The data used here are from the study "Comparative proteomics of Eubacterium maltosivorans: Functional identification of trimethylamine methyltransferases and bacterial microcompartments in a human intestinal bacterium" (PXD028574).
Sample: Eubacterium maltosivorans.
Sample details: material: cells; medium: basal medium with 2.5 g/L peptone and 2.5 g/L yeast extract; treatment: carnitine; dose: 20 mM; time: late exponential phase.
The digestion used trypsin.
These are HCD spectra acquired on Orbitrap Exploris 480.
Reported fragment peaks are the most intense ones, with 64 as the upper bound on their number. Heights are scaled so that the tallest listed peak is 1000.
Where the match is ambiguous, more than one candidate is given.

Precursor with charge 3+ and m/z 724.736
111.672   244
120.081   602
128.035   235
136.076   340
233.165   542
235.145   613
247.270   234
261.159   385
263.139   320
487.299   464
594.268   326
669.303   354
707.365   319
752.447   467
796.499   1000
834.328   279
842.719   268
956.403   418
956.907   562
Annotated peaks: 487.299 [y_4], 796.499 [y_7 +PLV], 752.447 [y_14^2], 263.139 [b_2 +YV], 669.303 [b_5 +FMQ], 235.145 [a_2], 120.081 [immonium F], 136.076 [immonium Y]
Proposed sequence: YVFMQPNGVLVQPLVPSKR (prob. 60%)